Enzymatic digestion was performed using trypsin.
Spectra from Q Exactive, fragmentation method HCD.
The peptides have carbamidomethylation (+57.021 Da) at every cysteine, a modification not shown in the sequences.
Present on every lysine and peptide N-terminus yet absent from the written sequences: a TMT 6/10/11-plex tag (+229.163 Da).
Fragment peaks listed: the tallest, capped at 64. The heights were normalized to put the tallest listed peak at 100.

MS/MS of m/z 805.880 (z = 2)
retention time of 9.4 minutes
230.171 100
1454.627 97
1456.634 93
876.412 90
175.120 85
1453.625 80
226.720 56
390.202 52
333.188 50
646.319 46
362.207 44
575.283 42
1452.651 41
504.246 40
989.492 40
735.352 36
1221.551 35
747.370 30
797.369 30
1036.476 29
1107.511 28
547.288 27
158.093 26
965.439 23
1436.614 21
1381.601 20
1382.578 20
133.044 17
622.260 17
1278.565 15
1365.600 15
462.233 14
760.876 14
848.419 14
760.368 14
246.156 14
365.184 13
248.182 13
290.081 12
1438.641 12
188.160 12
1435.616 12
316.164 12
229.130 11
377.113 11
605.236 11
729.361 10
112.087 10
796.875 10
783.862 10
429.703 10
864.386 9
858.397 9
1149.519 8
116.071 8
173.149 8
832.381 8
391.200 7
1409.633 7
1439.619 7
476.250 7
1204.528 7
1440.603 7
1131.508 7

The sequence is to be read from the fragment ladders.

The 2+ precursor ion, m/z 805.880, has neutral mass 1609.745 Da.

y ladder (C-terminus first), start = water + proton (19.018):
y1 175.120: +156.102 = R
y2 246.156: +71.036 = A
y3 333.188: +87.032 = S
y4 462.233: +129.045 = E
y5 622.260: +160.027 = C(+57.02)
y6 735.352: +113.092 = L/I
y7 864.386: +129.034 = E
y8 965.439: +101.053 = T
y9 1036.476: +71.037 = A
y10 1107.511: +71.035 = A
y11 1221.551: +114.040 = N
Subtract the last y ion from the whole peptide (MH+): 389.20 = C(+57.02) with the terminal +229.16

b series, reading in from the N-terminus, initial value a proton (1.007):
b1 390.202: +389.195 = C(+57.02) with the terminal +229.16
b2 504.246: +114.044 = N
b3 575.283: +71.037 = A
b4 646.319: +71.036 = A
b5 747.370: +101.051 = T
b6 876.412: +129.042 = E
b7 989.492: +113.080 = L/I
b8 1149.519: +160.027 = C(+57.02)
b9 1278.565: +129.046 = E
b10 1365.600: +87.035 = S
MH+ - H2O - last b ion: 227.14 = a gap, perhaps A + R, or L/I + N, or Q + V

This spectrum was matched to CNAATEICESAR, which has a computed mass of 1609.739 Da. The ladders do not distinguish L from I.

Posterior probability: 0.90
Annotation:
m/z 112.087: imm(R-17)
m/z 133.044: imm(C(cam))
m/z 158.093: y1-17
m/z 175.120: y1
m/z 229.130: y2-17
m/z 230.171: intact tag
m/z 246.156: y2
m/z 290.081: internal CE
m/z 316.164: y3-17
m/z 333.188: y3
m/z 362.207: a1
m/z 377.113: internal CES
m/z 390.202: b1
m/z 391.200: b1+i
m/z 462.233: y4
m/z 476.250: a2
m/z 504.246: b2
m/z 547.288: a3
m/z 575.283: b3
m/z 605.236: y5-17
m/z 622.260: y5
m/z 646.319: b4
m/z 729.361: b5-18
m/z 735.352: y6
m/z 747.370: b5
m/z 796.875: precursor-18(2+)
m/z 797.369: precursor-17(2+)
m/z 848.419: a6
m/z 858.397: b6-18
m/z 864.386: y7
m/z 876.412: b6
m/z 965.439: y8
m/z 989.492: b7
m/z 1036.476: y9
m/z 1107.511: y10
m/z 1131.508: b8-18
m/z 1149.519: b8
m/z 1204.528: y11-17
m/z 1221.551: y11
m/z 1278.565: b9
m/z 1365.600: b10